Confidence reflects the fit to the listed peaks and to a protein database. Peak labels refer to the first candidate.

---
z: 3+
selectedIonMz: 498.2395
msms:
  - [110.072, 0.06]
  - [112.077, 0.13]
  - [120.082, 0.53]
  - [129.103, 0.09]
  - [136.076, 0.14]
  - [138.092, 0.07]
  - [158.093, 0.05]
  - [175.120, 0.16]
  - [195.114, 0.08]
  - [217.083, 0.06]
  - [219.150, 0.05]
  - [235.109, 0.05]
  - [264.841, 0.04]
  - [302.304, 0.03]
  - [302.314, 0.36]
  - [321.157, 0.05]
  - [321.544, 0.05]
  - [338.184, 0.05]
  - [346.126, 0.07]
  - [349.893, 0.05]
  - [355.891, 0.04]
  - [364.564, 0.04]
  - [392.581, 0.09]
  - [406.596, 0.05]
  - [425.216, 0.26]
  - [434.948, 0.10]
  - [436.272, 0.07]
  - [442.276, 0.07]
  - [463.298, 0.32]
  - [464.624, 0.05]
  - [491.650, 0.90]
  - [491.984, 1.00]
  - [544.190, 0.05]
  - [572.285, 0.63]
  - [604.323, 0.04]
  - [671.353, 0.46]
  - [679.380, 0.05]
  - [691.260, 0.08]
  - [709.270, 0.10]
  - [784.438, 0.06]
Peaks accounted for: 572.29 (y4); 120.08 (imm F); 671.35 (y5); 425.22 (y3); 175.12 (y1); 136.08 (imm Y); 709.27 (b6); 691.26 (b6-H2O); 346.13 (b3); 784.44 (y6); 217.08 (b2); 235.11 (internal-SF); 338.18 (y2); 158.09 (y1-NH3); 544.19 (b5-H2O); 321.16 (y2-NH3)
Top candidate: TDEESFIVFSYR
Confidence: very strong
Not ruled out: none
Chemical formula: C68H97N15O23
Intensity explained: 42%
Protein: Metalloendopeptidase (TLL2, F1MF35)
Protein positions: 204-215
Neutral mass: 1491.697 Da

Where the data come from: Sample source (organism): Bos taurus. Pooled oocytes lysed in 8 M urea, reduced, alkylated, trypsin digested, desalted on Oasis HLB; nanoAcquity UPLC with a T3 HSS C18 column and a 155 min gradient; Q Exactive HF, DDA Top20. Conditions of this sample: material: in vitro matured oocytes (pool of 200). Proteolysis was carried out with trypsin.